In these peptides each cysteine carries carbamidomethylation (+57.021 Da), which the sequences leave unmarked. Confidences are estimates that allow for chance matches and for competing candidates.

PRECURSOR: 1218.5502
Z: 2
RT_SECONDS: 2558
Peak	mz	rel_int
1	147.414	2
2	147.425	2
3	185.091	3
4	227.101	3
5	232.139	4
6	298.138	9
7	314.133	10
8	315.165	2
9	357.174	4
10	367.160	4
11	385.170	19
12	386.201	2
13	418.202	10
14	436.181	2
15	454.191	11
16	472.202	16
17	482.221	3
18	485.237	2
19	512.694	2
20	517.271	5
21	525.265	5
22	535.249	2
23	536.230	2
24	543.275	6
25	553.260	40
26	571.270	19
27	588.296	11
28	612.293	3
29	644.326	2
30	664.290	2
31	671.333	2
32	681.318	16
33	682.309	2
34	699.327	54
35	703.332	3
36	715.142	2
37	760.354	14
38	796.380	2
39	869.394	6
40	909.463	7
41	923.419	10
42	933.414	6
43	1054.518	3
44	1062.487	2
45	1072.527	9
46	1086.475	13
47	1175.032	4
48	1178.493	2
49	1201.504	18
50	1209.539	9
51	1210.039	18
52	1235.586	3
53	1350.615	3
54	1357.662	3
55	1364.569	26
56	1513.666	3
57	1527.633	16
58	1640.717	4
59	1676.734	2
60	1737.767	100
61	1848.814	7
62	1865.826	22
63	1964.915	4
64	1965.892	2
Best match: SPEASVQPLYYDYYGGEVGEGR (99%)
Modified residues: none
Molecular formula: C109H154N26O38
Bonds covered: 18 of 21
Precursor neutral mass: 2435.086 Da
Fragment matches:
* 185.091 = b_2
* 227.101 = int. PE
* 232.139 = y_2
* 298.138 = int. PEA
* 314.133 = b_3
* 315.165 = int. SVQ
* 357.174 = a_4
* 367.160 = b_4-H2O
* 385.170 = b_4
* 386.201 = int. ASVQ
* 418.202 = y_4
* 454.191 = b_5-H2O
* 472.202 = b_5
* 517.271 = y_5
* 543.275 = a_6
* 553.260 = b_6-H2O
* 571.270 = b_6
* 612.293 = int. PEASVQ
* 671.333 = a_7
* 681.318 = b_7-H2O
* 699.327 = b_7
* 703.332 = y_7
* 760.354 = y_8
* 796.380 = b_8
* 869.394 = y_15^2
* 909.463 = b_9
* 923.419 = y_9
* 933.414 = y_16^2
* 1054.518 = b_10-H2O
* 1072.527 = b_10
* 1086.475 = y_10
* 1175.032 = y_21^2
* 1201.504 = y_11
* 1209.539 = parent-H2O^2
* 1210.039 = parent-NH3^2
* 1235.586 = b_11
* 1350.615 = b_12
* 1364.569 = y_12
* 1513.666 = b_13
* 1527.633 = y_13
* 1640.717 = y_14
* 1676.734 = b_14
* 1737.767 = y_15
* 1848.814 = y_16-NH3
* 1865.826 = y_16

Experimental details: Recorded for this sample: run type: standard. Fragmentation method: HCD. The sample consists of synthetic peptides.